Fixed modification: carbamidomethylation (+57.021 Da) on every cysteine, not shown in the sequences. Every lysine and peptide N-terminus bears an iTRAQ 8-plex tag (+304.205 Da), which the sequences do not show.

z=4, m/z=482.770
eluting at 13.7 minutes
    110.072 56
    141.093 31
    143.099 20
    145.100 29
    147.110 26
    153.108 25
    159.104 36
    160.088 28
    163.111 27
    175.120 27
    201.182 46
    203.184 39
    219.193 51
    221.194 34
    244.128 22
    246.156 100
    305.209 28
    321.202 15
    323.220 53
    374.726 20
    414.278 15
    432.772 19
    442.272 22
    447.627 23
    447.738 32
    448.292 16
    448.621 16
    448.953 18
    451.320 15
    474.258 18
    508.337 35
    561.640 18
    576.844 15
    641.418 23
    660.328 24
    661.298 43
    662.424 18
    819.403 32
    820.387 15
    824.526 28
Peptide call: HQEHKGEIDAR (0.99)
Share of listed intensity explained: 25%
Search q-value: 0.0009
Fragment ions: immonium H 110.072; y1 175.120; y2 246.156; a1 414.278; b1 442.272; b9³⁺ 561.640; y6 660.328; b4-NH3 819.403

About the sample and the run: The sample analysed here came from Penaeus vannamei. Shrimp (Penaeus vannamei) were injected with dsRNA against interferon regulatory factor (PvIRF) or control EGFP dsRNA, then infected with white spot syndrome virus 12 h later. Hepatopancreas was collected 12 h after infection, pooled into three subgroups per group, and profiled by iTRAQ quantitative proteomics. Sample details: material: hepatopancreas; treatment: white spot syndrome virus infection; time: 12 h post infection. Digestion enzyme: trypsin. The measurements were made on Q Exactive HF.